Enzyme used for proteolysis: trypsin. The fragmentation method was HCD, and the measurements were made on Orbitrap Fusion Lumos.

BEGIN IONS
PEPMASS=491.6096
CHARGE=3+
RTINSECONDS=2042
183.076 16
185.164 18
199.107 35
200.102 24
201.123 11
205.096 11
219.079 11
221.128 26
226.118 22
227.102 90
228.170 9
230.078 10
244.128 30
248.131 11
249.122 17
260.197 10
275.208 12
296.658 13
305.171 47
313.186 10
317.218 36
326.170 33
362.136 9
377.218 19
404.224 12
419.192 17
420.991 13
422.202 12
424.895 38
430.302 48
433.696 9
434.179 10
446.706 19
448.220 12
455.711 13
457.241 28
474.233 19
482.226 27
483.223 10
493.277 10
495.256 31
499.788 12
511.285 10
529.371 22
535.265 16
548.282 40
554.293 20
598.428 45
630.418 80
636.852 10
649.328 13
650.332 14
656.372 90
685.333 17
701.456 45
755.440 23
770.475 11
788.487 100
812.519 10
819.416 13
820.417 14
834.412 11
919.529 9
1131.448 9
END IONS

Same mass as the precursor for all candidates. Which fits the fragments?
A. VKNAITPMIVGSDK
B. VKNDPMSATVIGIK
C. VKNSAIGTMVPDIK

Candidate B. Matched b and y ions by option: 1 for A, 13 for B and 2 for C.

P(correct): 99%
Fragment matches: b2 at 228.17, y2 at 260.20, y3 at 317.22, b8++ at 422.20, y4 at 430.30, b4 at 457.24, y10-H2O++ at 499.79, y5 at 529.37, b5 at 554.29, y6 at 630.42, b6 at 685.33, y7 at 701.46, y8-H2O at 770.48, y8 at 788.49, y9 at 919.53